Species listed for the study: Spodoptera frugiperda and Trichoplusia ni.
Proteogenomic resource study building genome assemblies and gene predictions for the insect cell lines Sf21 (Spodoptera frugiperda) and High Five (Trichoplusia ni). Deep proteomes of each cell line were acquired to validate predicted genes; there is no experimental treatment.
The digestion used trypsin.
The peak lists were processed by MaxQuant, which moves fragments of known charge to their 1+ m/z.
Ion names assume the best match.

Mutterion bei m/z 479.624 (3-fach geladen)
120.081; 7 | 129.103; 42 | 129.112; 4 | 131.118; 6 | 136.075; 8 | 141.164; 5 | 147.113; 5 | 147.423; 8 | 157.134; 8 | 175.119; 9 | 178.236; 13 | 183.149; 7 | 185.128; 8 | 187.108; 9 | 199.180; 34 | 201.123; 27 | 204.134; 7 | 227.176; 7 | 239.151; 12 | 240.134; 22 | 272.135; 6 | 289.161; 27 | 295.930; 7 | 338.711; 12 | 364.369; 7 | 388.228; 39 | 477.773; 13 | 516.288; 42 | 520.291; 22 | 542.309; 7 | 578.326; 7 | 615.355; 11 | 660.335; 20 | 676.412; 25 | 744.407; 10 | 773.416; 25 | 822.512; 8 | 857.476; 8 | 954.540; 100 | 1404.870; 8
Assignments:
| m/z | ion |
|---|---|
| 175.119 | y1 +R |
| 289.161 | y3 +GG |
| 388.228 | y4 +V |
| 516.288 | y5 +Q |
| 615.355 | y6 +V |
| 744.407 | y7 +E |
| 857.476 | y8 +I |
| 954.540 | y9 +P |
| 477.773 | y9++ |
| 227.176 | b2 +IL |
| 822.512 | b7 |
| 272.135 | y3-NH3 |
| 199.180 | a2 |
Assignment: ILQKPIEVQVGGR
Conf.: 99%
Runners-up: none in contention
PTMs: none
Matched intensity: 48%
Cleavages seen: 9 of 12
Neutral mass: 1435.850 Da